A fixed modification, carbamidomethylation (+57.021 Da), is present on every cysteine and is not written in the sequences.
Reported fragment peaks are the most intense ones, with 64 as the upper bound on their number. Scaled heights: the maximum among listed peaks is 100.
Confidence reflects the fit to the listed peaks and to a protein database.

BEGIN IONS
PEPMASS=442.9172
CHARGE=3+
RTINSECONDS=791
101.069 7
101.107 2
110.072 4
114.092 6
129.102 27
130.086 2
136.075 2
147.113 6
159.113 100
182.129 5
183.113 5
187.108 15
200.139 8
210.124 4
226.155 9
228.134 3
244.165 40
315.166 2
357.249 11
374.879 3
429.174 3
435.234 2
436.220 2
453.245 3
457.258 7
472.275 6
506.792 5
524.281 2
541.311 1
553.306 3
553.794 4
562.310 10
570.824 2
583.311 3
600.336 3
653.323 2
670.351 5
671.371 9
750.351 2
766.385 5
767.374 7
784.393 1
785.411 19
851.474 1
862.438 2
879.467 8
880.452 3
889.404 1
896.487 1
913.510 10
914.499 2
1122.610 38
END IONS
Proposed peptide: SVQVKNAQDLPK
Estimated confidence: 99%
Elemental formula: C57H99N17O19
Theoretical neutral mass: 1325.7303 Da
Matched intensity: 70%
Cleavages seen: 10 of 11
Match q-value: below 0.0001
Taxon: Sordaria macrospora
Labelled peaks:
- 101.107: K immonium
- 129.102: y1-H2O
- 130.086: y1-NH3
- 147.113: y1
- 159.113: a2
- 187.108: b2
- 200.139: int. VQ-CO
- 226.155: y2-H2O
- 228.134: int. VQ
- 244.165: y2
- 315.166: b3
- 357.249: y3
- 429.174: int. NAQD
- 457.258: y8++
- 472.275: y4
- 506.792: y9++
- 562.310: y10-NH3++
- 570.824: y10++
- 583.311: y5-NH3
- 600.336: y5
- 671.371: y6
- 785.411: y7
- 896.487: y8-NH3
- 913.510: y8

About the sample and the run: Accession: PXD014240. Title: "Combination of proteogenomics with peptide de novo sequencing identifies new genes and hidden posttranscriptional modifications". Sample origin: Sordaria macrospora. Peptides were produced with trypsin as the protease.